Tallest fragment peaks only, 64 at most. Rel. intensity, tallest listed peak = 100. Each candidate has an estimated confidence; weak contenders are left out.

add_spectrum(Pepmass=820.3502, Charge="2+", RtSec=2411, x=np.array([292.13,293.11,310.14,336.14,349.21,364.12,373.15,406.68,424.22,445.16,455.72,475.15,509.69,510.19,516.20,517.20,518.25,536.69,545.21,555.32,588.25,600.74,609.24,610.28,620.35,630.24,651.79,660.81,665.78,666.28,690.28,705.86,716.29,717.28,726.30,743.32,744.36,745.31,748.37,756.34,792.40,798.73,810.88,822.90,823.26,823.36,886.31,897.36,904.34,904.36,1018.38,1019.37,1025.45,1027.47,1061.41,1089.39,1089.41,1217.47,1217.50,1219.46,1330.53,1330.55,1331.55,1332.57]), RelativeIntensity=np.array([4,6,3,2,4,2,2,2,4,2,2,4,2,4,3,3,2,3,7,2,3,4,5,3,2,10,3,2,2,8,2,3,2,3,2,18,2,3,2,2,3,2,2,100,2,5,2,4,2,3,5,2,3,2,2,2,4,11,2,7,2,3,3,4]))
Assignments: 310.14 y(2); 897.36 y(7); 445.16 b(3); 516.20 b(4); 630.24 b(5); 743.32 b(6); 1018.38 b(8); 509.69 b(8)^2; 1089.41 b(9); 545.21 b(9)^2; 1217.50 b(10); 609.24 b(10)^2; 1330.55 b(11); 665.78 b(11)^2; 292.13 y(2)-H2O; 293.11 y(2)-NH3; 726.30 b(6)-NH3; 886.31 b(7)-NH3; 536.69 b(9)-NH3^2; 600.74 b(10)-NH3^2; 1061.41 a(9); 475.15 int(C[Carbamidomethyl]DAQ); 1331.55 b(11)+i
Ranked matches: {"HC[Carbamidomethyl]FANIC[Carbamidomethyl]DAQIQY": "99%"}
Modified residues: carbamidomethylation on C2 and carbamidomethylation on C7
Elemental formula: C70H102N20O22S2
Intensity explained: 32%
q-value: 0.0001
Cleavage: one end was not made by the enzyme
Residues the ladder does not order: H1-F3, C7-D8, Q12-Y13

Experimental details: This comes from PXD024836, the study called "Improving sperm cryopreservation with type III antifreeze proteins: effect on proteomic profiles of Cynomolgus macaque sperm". Digest: trypsin. MS/MS acquired on timsTOF Pro.